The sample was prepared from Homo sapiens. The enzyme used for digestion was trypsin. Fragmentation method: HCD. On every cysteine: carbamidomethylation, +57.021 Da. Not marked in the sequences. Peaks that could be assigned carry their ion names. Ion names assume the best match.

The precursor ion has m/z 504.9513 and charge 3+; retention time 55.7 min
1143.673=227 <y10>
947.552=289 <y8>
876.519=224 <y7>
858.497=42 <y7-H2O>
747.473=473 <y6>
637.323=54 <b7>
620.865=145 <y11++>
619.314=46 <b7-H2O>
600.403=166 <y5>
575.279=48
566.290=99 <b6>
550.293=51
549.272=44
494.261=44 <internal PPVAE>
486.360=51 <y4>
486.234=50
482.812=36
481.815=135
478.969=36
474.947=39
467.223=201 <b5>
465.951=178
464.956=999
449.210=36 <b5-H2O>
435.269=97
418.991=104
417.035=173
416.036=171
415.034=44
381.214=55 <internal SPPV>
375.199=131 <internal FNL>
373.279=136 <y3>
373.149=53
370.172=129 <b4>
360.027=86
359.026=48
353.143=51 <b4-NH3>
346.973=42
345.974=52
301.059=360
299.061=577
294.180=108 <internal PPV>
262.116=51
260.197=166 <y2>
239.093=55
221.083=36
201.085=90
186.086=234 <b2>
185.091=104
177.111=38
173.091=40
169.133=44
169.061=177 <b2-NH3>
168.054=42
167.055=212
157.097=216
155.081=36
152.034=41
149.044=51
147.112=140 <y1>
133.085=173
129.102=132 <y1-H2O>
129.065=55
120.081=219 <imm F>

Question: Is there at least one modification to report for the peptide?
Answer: Nope.

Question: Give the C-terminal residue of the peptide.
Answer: K = lysine.

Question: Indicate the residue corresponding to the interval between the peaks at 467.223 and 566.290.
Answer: The interval measures 99.067 and matches valine (V), residue mass 99.068.

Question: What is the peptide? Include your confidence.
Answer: GQSPPVAEFNLLLK (near certain, 99%)

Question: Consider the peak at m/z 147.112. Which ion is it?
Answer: The ion at m/z 147.112 is y1, corresponding to the last residue (K), charge 1+.